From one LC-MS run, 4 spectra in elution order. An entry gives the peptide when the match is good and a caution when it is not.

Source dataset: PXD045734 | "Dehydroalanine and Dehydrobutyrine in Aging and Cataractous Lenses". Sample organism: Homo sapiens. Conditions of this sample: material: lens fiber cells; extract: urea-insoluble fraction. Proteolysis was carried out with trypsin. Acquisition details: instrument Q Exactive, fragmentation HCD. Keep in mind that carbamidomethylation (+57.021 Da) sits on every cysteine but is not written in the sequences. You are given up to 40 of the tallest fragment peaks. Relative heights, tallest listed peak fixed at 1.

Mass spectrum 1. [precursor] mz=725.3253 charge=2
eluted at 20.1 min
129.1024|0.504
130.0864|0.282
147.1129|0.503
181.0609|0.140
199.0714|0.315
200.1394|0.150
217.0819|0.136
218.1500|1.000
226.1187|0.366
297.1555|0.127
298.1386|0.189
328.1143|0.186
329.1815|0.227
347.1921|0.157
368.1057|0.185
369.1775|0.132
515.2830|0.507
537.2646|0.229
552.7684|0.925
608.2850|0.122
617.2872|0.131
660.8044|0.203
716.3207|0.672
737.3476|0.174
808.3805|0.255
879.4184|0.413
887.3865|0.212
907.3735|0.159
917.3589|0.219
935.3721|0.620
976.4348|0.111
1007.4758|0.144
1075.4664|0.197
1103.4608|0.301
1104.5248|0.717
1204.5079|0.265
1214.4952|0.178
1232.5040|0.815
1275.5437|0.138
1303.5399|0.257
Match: no peptide assigned
Observed mass: 1448.636 Da

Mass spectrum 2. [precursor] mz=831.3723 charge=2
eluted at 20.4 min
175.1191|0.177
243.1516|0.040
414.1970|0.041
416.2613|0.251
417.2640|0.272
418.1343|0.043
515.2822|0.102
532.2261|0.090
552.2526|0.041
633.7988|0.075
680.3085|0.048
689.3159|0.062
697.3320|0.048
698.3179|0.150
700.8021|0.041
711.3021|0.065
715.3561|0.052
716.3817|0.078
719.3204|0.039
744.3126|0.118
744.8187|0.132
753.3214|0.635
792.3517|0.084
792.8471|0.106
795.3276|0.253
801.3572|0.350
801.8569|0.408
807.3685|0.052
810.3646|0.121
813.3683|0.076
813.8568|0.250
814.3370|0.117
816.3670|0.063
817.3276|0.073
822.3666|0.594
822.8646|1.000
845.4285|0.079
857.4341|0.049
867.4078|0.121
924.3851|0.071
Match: HEERQDEHGFISR, carrying a sodium ion in place of a proton (+21.982 Da) at an undetermined site, 90%
Protein match: Alpha-crystallin B chain (CRYAB, P02511)
Observed mass: 1660.730 Da
Explained peaks: 822.8646 (p-NH3^2) | 822.3666 (p-H2O^2) | 795.3276 (b6) | 175.1191 (y1) | 698.3179 (y11^2) | 744.8187 (b12^2 iso1) | 867.4078 (y7) | 744.3126 (b12^2) | 716.3817 (y6) | 633.7988 (y10^2) | 689.3159 (y11-H2O^2) | 680.3085 (b5) | 552.2526 (b4) | 700.8021 (b11^2)

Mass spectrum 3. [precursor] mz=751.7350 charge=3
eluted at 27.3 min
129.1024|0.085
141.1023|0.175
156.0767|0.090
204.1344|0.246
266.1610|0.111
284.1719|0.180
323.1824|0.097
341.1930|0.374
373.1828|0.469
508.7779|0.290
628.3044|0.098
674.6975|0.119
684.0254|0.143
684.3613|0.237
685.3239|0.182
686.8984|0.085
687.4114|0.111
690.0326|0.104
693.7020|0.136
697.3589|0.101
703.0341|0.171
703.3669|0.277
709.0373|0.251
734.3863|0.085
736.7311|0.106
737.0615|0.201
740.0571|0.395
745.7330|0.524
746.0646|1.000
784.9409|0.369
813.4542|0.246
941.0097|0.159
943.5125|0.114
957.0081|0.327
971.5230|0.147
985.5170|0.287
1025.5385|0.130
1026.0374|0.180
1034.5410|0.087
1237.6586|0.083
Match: no confident match
Observed mass: 2252.183 Da

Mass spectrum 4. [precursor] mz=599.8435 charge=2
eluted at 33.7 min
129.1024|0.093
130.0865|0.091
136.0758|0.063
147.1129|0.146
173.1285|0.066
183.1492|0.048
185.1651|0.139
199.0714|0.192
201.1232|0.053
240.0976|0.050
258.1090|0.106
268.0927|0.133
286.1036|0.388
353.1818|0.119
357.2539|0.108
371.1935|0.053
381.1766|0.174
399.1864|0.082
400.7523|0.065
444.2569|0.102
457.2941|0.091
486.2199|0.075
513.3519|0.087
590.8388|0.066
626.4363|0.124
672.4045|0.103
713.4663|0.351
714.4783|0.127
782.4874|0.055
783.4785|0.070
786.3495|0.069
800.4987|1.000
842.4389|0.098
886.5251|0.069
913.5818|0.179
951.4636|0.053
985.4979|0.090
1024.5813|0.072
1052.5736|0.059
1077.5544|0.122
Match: TD(-18.01)SLSSLRPIK, 45%; T(-18.01)DSLSSLRPIK, 40%
Protein match: Beta-crystallin B2 (CRYBB2, P43320)
Observed mass: 1197.672 Da
Explained peaks, assuming the first: 800.4987 (y7) | 286.1036 (b3) | 713.4663 (y6) | 199.0714 (b2) | 913.5818 (y8) | 381.1766 (b4-H2O) | 147.1129 (y1) | 268.0927 (b3-H2O) | 626.4363 (y5) | 357.2539 (y3) | 258.1090 (a3) | 444.2569 (internal SSLR) | 842.4389 (b8) | 129.1024 (y1-H2O) | 130.0865 (y1-NH3) | 457.2941 (y8^2) | 513.3519 (y4) | 399.1864 (b4) | 486.2199 (b5) | 1024.5813 (a10) | 783.4785 (y7-NH3) | 590.8388 (p-H2O^2) | 173.1285 (internal SL-CO) | 400.7523 (y7^2) | 1052.5736 (b10) | 782.4874 (y7-H2O) | 371.1935 (a4) | 201.1232 (internal SL)